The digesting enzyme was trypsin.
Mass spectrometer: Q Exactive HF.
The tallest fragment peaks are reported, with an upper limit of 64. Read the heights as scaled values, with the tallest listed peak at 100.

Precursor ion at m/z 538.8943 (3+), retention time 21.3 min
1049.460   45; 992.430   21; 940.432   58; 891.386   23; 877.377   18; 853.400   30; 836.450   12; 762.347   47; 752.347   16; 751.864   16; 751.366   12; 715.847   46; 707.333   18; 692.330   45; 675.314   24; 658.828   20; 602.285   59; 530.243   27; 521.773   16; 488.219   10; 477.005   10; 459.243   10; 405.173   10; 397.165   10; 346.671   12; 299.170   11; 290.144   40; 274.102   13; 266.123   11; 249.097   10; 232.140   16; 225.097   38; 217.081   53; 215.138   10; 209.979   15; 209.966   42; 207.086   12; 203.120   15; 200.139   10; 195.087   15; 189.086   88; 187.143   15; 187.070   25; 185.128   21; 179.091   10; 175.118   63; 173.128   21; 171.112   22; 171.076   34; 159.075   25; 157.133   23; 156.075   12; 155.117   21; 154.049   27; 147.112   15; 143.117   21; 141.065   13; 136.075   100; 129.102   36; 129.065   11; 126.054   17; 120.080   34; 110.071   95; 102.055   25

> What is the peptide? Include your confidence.
  SEGEYGTESSEFHR [99%]

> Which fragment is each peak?
m/z 102.06: imm(E)
m/z 110.07: imm(H)
m/z 120.08: imm(F)
m/z 136.08: imm(Y)
m/z 175.12: y1
m/z 189.09: a2
m/z 217.08: b2
m/z 274.10: b3
m/z 459.24: y3
m/z 675.31: y5
m/z 762.35: y6
m/z 891.39: y7
m/z 992.43: y8
m/z 1049.46: y9

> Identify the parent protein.
Heat shock protein beta-6-like (LOC116303826, A0A6P8IQR8, Actinia tenebrosa), residues 38 to 51.

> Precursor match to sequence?
The expected m/z is 538.8937, making the error +1.0 ppm.